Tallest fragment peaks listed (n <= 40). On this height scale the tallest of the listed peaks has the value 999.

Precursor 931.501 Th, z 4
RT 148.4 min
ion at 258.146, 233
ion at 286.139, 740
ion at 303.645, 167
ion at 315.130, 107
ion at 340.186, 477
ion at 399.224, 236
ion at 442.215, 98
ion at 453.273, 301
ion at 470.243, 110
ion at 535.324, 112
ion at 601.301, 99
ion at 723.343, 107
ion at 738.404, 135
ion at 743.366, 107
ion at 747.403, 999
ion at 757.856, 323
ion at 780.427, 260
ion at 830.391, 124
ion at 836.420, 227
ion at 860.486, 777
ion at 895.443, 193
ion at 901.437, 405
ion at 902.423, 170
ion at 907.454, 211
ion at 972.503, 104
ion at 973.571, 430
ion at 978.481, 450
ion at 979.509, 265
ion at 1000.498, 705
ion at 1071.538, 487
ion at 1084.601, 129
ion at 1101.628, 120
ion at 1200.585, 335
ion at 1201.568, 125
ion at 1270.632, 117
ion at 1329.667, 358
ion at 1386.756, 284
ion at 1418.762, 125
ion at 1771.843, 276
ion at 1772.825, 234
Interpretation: RTENIESAVAEENASGIPEIIIGDLQILPDAFVAK [90%]
Chemical formula: C164H268N42O56 | Explained intensity: 71% | Protein: Transcriptional regulatory protein WalR (covR, Q93MY4) | Protein positions: 118-152 | Precursor neutral mass: 3721.975 Da
Annotated peaks: 258.15 is int. SAV, 286.14 is int. IGD, 315.13 is int. ENA, 340.19 is int. IPE, 399.22 is int. IIGD, 442.22 is b8-H2O++, 453.27 is int. IPEI, 535.32 is y5+, 601.30 is int. PDAFVA, 743.37 is b6+, 747.40 is y7+, 757.86 is b14++, 830.39 is b7+, 860.49 is y8+, 901.44 is b8+, 972.50 is a9+, 973.57 is y9+, 1000.50 is b9+, 1071.54 is b10+, 1084.60 is y10-NH3+, 1101.63 is y10+, 1200.59 is b11+, 1386.76 is y13+, 1771.84 is b17+

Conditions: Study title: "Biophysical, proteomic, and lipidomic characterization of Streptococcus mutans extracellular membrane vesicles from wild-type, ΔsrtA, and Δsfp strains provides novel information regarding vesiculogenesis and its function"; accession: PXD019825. The specimen is from Streptococcus mutans serotype C. Sample details: material: cytoplasmic membrane; medium: Terleckyj defined medium; genotype: srtA deletion. Digestion protease: trypsin. Instrument = Q Exactive HF.